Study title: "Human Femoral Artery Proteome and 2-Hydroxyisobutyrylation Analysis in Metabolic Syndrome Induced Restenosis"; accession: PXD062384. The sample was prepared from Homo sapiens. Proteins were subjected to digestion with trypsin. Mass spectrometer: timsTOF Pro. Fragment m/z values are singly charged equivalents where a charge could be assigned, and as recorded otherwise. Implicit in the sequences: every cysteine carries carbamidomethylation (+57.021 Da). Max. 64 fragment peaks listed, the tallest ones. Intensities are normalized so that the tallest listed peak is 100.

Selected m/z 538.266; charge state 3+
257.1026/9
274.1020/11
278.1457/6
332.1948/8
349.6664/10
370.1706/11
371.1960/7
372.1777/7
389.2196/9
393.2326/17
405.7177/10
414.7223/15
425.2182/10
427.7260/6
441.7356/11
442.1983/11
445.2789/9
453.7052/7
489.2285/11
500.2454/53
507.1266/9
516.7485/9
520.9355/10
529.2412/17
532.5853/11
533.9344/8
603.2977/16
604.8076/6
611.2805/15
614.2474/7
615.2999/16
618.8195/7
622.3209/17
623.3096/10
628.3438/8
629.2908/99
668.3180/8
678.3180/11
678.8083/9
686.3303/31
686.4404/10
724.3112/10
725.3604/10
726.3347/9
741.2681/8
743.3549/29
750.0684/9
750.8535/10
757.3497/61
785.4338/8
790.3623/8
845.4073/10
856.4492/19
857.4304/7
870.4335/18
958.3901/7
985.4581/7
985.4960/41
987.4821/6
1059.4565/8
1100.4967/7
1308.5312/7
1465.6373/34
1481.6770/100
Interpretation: LQEKEDLQELN(-nh3)DR
Conf.: 0.70
Not ruled out: n/a
Annotation: 500.2454 (y4), 629.2908 (y5), 757.3497 (y6), 870.4335 (y7), 985.4581 (y8), 686.3303 (y11^2), 371.1960 (b3), 743.3549 (b6), 372.1777 (b6^2), 856.4492 (b7), 611.2805 (y5-18), 370.1706 (y6-18^2), 1481.6770 (y12-18), 725.3604 (b6-18), 726.3347 (b6-17), 604.8076 (b10-18^2), 532.5853 (prec-17^3)